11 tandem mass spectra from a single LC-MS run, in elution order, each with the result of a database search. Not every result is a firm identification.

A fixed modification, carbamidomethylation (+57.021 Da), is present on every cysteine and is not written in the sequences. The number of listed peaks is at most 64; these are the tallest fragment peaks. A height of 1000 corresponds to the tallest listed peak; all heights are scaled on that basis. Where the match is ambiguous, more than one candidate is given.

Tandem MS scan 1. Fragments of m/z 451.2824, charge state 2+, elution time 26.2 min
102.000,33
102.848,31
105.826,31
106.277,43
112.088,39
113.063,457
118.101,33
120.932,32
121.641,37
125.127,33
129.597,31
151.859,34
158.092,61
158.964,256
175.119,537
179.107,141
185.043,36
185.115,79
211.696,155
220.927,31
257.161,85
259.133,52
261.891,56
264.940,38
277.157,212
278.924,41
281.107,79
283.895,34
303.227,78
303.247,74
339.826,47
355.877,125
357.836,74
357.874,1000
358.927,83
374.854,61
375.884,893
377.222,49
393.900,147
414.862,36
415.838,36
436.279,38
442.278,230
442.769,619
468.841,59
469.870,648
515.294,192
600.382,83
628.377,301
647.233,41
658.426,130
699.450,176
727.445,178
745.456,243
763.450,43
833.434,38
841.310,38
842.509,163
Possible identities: {"RSSALIVR": 0.85}
Calculated mass: 900.5505 Da | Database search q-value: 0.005
Peaks accounted for: y1 = 175.119, y6 = 658.426, y7 = 745.456, b5 = 515.294, b6 = 628.377, b7 = 727.445, y1-NH3 = 158.092, y2-NH3 = 257.161, a6 = 600.382, a7 = 699.450, prec-H2O^2 = 442.278, prec-NH3^2 = 442.769, R-NH3 immonium = 112.088

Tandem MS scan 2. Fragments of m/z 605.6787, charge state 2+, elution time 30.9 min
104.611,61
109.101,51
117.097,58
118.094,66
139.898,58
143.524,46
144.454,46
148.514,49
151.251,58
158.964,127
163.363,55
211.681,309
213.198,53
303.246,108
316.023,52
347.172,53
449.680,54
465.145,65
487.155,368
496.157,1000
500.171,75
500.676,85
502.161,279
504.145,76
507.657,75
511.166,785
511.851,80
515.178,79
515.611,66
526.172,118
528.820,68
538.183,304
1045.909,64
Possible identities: not identified

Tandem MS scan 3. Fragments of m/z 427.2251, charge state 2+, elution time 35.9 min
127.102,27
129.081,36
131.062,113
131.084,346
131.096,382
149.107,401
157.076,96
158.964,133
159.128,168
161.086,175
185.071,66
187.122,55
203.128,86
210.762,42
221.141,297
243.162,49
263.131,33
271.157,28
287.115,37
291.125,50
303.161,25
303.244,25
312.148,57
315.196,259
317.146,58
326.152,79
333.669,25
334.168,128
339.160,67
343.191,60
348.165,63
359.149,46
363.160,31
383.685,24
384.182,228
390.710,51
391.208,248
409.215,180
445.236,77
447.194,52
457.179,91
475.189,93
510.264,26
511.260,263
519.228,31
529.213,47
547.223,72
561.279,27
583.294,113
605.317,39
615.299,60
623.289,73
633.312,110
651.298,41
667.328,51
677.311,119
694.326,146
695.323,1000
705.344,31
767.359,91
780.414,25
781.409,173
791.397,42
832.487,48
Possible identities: not identified

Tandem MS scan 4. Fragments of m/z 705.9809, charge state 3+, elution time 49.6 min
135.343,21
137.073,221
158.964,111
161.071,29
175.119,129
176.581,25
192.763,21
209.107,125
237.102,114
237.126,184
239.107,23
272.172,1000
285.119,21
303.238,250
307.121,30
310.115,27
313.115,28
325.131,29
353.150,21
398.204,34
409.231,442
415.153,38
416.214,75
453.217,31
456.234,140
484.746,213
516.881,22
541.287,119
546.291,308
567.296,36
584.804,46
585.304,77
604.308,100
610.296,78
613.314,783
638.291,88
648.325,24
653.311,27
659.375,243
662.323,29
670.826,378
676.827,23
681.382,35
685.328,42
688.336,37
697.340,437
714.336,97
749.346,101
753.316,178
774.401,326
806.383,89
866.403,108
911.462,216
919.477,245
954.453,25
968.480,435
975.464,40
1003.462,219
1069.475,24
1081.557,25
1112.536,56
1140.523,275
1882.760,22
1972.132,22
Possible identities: no confident match

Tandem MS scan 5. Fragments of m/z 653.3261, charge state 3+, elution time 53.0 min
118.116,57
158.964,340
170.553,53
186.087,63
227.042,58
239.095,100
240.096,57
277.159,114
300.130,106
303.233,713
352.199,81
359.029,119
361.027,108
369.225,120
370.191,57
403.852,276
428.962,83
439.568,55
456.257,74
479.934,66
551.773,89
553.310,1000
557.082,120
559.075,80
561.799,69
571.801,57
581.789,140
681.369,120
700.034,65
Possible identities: {"ANNLATSFTEDLQPSPPR": 0.90}
Calculated mass: 1956.9541 Da | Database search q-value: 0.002
Peaks accounted for: y3 = 369.225, y4 = 456.257, y5 = 553.310, y5^2 = 277.159, y6 = 681.369, b2 = 186.087, b3 = 300.130, y3-NH3 = 352.199

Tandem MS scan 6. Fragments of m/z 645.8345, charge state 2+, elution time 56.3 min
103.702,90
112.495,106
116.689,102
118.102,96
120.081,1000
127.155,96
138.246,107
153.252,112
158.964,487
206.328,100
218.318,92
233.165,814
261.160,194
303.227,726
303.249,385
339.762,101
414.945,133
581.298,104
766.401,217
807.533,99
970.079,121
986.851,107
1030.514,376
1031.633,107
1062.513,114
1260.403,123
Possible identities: {"FLTYYELVDK": 0.45}
Peaks accounted for: y6 = 766.401, y8 = 1030.514, b2 = 261.160, a2 = 233.165, F immonium = 120.081

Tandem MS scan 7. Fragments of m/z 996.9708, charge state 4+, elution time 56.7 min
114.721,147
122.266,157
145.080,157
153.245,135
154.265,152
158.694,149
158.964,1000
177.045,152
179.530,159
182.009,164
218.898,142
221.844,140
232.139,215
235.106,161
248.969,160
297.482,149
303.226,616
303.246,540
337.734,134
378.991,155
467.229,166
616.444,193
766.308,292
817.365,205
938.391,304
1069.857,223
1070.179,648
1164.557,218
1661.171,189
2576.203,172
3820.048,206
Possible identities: no confident match

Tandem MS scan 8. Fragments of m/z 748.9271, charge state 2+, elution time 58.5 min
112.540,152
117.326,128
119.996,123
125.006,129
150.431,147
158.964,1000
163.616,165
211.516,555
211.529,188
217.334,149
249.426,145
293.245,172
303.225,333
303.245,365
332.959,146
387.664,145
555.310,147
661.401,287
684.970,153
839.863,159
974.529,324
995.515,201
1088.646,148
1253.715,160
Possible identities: {"GLGPVVPTDPLIYR": 0.60}
Peaks accounted for: y5 = 661.401, y8 = 974.529

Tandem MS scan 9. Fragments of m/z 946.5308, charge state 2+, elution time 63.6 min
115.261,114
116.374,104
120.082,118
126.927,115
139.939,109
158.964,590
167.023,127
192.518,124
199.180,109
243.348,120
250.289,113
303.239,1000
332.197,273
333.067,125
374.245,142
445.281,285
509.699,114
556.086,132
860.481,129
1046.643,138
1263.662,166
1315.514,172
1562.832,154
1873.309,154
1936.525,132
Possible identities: {"ILFALATSNTPVILM(ox)GSK": 0.60}
Peaks accounted for: y8 = 860.481, y12 = 1263.662, b3 = 374.245, b4 = 445.281, a2 = 199.180, F immonium = 120.082

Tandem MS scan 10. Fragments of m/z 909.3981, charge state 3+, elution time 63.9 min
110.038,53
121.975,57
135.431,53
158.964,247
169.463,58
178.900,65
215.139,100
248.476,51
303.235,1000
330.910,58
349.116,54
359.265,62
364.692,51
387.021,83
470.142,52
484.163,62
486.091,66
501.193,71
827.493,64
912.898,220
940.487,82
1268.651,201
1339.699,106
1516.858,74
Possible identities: unidentified

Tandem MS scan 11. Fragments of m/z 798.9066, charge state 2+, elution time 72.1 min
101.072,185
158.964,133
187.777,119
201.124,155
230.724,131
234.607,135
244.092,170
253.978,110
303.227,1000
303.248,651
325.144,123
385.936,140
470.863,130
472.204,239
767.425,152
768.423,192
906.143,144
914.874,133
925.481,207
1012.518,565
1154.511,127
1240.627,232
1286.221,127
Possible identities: {"DLQDLSASFAINFR": 0.90}
Calculated mass: 1595.7944 Da | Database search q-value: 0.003
Peaks accounted for: y6 = 767.425, y8 = 925.481, y9 = 1012.518, y11 = 1240.627, b4 = 472.204, a2 = 201.124, Q immonium = 101.072

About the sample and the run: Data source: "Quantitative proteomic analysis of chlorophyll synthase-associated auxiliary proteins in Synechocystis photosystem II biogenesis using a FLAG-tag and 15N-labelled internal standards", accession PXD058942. The sample originates from Synechocystis sp. PCC 6803. Sample details: strain: FLAG-ChlG/ΔchlG/ΔhliC; genotype: FLAG-tagged ChlG, chlG deletion, hliC knockout; material: thylakoid membranes; treatment: high light (300 µmol photons m-2 s-1); time: 2 h high light; medium: BG11; extract: anti-FLAG pulldown of FLAG-ChlG complexes. The protease here was trypsin. Mass spectrometer used: Q Exactive HF.